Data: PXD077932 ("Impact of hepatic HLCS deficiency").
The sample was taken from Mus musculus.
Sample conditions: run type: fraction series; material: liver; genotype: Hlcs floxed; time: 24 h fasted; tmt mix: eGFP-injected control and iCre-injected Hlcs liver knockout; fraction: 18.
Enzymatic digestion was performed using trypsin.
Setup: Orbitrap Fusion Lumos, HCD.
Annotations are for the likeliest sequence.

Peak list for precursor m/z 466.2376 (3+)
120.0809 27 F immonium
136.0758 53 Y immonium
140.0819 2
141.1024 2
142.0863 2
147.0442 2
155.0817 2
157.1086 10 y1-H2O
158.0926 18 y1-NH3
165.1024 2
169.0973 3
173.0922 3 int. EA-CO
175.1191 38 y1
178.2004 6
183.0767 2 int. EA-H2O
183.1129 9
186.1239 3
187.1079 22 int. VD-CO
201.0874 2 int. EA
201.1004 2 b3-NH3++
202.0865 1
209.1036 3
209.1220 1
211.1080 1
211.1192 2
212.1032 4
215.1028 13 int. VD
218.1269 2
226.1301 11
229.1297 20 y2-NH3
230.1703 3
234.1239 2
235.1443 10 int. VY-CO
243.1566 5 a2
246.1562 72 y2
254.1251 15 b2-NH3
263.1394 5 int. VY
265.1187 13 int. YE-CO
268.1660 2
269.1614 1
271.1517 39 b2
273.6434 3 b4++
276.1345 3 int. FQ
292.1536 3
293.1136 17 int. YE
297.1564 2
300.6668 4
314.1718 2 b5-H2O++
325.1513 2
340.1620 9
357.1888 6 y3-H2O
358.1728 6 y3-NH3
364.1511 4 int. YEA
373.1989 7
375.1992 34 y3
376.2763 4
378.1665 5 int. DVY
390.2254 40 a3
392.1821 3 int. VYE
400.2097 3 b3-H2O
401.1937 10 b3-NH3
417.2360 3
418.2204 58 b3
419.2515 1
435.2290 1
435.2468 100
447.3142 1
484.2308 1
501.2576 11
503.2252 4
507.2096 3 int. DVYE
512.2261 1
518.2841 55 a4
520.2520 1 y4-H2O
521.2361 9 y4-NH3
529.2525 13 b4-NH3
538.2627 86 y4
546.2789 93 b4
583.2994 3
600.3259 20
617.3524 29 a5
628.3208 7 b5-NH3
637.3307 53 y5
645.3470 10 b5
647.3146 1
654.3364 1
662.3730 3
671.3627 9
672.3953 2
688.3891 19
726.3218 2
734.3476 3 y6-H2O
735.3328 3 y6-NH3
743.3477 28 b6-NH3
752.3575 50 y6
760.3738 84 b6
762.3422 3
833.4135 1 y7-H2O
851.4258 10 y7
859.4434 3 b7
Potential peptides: {"RNFQVDVYEAR": "very high"}
PTMs: none; Molecular formula: C61H93N19O19; Calculated monoisotopic mass: 1395.6895 Da; Intensity explained: 80%; Protein: Kynurenine 3-monooxygenase (Kmo, Q91WN4); Location: 30-40; Taxon: Mus musculus